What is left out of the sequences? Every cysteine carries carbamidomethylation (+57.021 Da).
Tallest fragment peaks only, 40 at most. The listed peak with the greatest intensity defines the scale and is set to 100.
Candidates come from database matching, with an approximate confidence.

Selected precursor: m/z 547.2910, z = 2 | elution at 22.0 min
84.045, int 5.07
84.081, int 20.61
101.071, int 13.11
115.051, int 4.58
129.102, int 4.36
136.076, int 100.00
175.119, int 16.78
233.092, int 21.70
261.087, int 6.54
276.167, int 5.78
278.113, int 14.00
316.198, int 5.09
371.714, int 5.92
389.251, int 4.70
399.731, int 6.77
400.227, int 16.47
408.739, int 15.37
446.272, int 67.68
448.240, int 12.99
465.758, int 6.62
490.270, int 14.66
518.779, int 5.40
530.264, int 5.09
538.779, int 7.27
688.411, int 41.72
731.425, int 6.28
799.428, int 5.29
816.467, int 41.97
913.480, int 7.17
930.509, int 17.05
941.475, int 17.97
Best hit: YNQK[+114.0429]GLTR, near certain, 99%
Modifications: a diglycine remnant of ubiquitin on K4 | Elemental formula: C46H76N16O15 | Intensity explained: 75% | Backbone bonds with an ion: 7 of 7 | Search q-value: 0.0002 | Species: Mus musculus | Neutral mass: 1092.567 Da | Order not shown by the fragments: none
Annotated peaks: Q-NH3 immonium = 84.045 | Q immonium = 101.071 | Y immonium = 136.076 | y1 = 175.119 | b2-NH3 = 261.087 | y2 = 276.167 | b2 = 278.113 | y3 = 389.251 | y6-H2O++ = 399.731 | y6-NH3++ = 400.227 | y6++ = 408.739 | y4 = 446.272 | y7++ = 465.758 | precursor-NH3++ = 538.779 | y5 = 688.411 | y6 = 816.467 | y7-NH3 = 913.480 | y7 = 930.509

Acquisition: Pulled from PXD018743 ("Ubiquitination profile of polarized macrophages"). Source species: Mus musculus. Sample details: material: macrophages; treatment: interleukin-4; extract: K-ε-GG ubiquitin remnant peptide enrichment. Enzyme: trypsin. Data were collected with HCD fragmentation on Q Exactive.